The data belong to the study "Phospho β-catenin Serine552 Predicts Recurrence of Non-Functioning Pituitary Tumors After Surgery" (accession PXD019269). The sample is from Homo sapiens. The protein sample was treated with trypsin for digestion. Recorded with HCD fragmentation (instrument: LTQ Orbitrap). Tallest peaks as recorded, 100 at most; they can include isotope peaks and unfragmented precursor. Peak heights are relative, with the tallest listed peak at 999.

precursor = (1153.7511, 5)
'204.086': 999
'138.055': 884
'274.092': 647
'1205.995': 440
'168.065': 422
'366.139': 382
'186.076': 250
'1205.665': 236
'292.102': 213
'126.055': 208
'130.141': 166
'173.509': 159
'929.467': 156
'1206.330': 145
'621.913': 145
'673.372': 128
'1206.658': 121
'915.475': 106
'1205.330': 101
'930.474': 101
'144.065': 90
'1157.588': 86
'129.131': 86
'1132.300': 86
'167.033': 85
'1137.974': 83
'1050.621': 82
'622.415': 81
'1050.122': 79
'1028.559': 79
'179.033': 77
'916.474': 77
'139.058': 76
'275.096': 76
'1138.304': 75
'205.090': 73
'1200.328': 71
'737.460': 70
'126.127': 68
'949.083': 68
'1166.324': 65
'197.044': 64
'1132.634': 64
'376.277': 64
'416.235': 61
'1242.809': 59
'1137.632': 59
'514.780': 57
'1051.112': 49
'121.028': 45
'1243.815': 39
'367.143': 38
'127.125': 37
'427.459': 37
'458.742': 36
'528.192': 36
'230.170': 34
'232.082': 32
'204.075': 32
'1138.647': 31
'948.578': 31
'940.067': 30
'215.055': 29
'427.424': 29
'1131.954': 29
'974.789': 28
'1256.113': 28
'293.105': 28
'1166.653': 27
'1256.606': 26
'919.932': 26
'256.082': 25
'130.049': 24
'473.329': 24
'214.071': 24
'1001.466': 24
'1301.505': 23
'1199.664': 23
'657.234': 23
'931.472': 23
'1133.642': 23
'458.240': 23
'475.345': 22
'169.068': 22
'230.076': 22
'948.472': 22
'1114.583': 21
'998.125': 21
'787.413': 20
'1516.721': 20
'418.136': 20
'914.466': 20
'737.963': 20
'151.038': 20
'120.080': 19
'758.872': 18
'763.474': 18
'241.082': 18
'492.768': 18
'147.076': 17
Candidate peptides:
  (+229.16)-ADGTVNQIEGEATPVNLTEPAK(+229.16)LEVK(+229.16) plus an N-glycan near 2353 Da; its composition is open, taking the precursor as the M+1 isotope peak - highly likely, 90%
Measured neutral mass: 5763.719 Da
What each peak is:
reporter	126.127
reporter	127.125
reporter	129.131
reporter	130.141
oxonium HexNAc fragment	138.055
oxonium HexNAc fragment iso1	139.058
oxonium HexNAc fragment	144.065
oxonium HexNAc-2H2O	168.065
oxonium HexNAc-2H2O iso1	169.068
oxonium HexNAc-H2O	186.076
oxonium HexNAc	204.086
oxonium HexNAc iso1	205.090
cleaved tag	230.170
oxonium HexHexNAc	366.139
oxonium HexHexNAc iso1	367.143
y1	376.277
b2	416.235
y2	475.345
oxonium Hex2HexNAc	528.192
y7^2	621.913
y7^2 iso1	622.415
b5	673.372
b6	787.413
b7	915.475
b7 iso1	916.474
y13-NH3^2	940.067
y13^2	948.578
y13^2 iso1	949.083
b8	1028.559
Y0^3	1137.632
Y0^3 iso1	1137.974
Y0^3 iso2	1138.304
Y0^3 iso3	1138.647
b9	1157.588
Y1^3	1205.330
Y1^3 iso1	1205.665
Y1^3 iso2	1205.995
Y1^3 iso3	1206.330
y7	1242.809
y7 iso1	1243.815